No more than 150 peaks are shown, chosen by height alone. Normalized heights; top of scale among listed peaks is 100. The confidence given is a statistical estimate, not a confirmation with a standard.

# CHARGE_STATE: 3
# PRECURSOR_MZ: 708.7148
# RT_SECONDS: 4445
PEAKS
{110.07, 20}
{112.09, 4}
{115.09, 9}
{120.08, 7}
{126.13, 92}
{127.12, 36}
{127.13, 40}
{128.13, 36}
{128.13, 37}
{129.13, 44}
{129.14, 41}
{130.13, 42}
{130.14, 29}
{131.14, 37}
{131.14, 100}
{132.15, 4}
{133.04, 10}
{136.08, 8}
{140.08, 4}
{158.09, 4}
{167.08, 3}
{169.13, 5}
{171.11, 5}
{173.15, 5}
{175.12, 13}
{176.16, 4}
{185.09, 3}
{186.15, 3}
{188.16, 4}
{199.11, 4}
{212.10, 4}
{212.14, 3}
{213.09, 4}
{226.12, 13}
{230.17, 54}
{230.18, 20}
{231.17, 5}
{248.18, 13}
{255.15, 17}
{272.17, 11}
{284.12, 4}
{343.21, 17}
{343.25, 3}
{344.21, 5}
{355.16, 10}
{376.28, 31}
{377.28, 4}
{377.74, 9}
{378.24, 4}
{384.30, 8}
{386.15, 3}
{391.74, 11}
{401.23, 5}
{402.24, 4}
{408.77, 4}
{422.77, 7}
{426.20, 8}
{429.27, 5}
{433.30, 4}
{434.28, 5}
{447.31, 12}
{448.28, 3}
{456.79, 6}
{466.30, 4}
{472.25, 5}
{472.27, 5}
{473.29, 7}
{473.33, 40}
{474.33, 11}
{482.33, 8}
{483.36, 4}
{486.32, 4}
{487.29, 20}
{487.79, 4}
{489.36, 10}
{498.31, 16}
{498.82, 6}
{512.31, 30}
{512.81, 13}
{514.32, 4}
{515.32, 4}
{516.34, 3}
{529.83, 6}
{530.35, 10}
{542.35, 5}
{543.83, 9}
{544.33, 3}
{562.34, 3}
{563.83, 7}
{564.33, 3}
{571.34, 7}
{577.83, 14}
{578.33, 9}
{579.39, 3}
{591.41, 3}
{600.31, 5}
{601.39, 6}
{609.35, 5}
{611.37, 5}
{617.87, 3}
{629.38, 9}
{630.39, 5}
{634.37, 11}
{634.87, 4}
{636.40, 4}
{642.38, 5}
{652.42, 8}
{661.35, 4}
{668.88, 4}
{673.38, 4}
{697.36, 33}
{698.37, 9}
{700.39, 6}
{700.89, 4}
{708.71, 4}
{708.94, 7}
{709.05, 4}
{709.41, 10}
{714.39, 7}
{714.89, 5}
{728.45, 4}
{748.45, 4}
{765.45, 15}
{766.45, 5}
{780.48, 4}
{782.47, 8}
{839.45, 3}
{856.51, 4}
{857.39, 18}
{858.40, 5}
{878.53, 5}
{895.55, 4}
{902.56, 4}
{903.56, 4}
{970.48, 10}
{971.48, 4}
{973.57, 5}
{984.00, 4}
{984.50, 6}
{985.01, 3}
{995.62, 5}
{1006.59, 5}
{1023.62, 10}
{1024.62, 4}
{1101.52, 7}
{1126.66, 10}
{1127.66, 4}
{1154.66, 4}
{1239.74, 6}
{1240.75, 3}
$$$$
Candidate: [+229.1629]-IRPGELQMLC[+57.0215]PQEAPR, probability 0.99
Calculated monoisotopic mass: 2123.1183 Da; Backbone bonds with an ion: 12 of 15; Protein: Epidermal growth factor receptor kinase substrate 8-like protein 3 (EPS8L3, Q8TE67); Protein positions: 562-577; Species: Homo sapiens; Precursor neutral mass: 2123.123 Da
Fragment ions: 112.09 [imm(R-NH3)]; 126.13 [tag reporter]; 127.12 [tag reporter]; 127.13 [tag reporter]; 128.13 [tag reporter]; 128.13 [tag reporter]; 129.13 [tag reporter]; 129.14 [tag reporter]; 130.13 [tag reporter]; 130.14 [tag reporter]; 131.14 [tag reporter]; 131.14 [tag reporter]; 132.15 [tag reporter iso1]; 133.04 [imm(C(cam))]; 158.09 [y1-NH3+]; 175.12 [y1+]; 230.17 [tag ion]; 231.17 [tag ion iso1]; 255.15 [y2-NH3+]; 272.17 [y2+]; 284.12 [PGE internal]; 343.21 [y3+]; 343.25 [b1+]; 344.21 [y3+ iso1]; 355.16 [PQE internal]; 386.15 [C[+57.0215]PQ internal]; 391.74 [b5++]; 426.20 [PQEA internal]; 448.28 [b6++]; 472.25 [y4+]; 482.33 [b2-NH3+]; 512.31 [b7++]; 512.81 [b7++ iso1]; 577.83 [b8++]; 578.33 [b8++ iso1]; 600.31 [y5+]; 634.37 [b9++]; 634.87 [b9++ iso1]; 636.40 [b4-NH3+]; 697.36 [y6+]; 698.37 [y6+ iso1]; 708.71 [parent+++]; 709.05 [parent+++ iso1]; 714.39 [b10++]; 714.89 [b10++ iso1]; 765.45 [b5-NH3+]; 766.45 [b5-NH3+ iso1]; 782.47 [b5+]; 857.39 [y7+]; 858.40 [y7+ iso1]; 878.53 [b6-NH3+]; 895.55 [b6+]; 970.48 [y8+]; 971.48 [y8+ iso1]; 995.62 [a7+]; 1006.59 [b7-NH3+]; 1023.62 [b7+]; 1024.62 [b7+ iso1]; 1101.52 [y9+]; 1126.66 [a8+]; 1127.66 [a8+ iso1]; 1154.66 [b8+]

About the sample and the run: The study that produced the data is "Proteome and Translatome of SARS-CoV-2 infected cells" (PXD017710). The sample was sourced from Homo sapiens. Proteolysis was carried out with trypsin. The mass spectrometer used was Q Exactive HF, with HCD as the fragmentation method.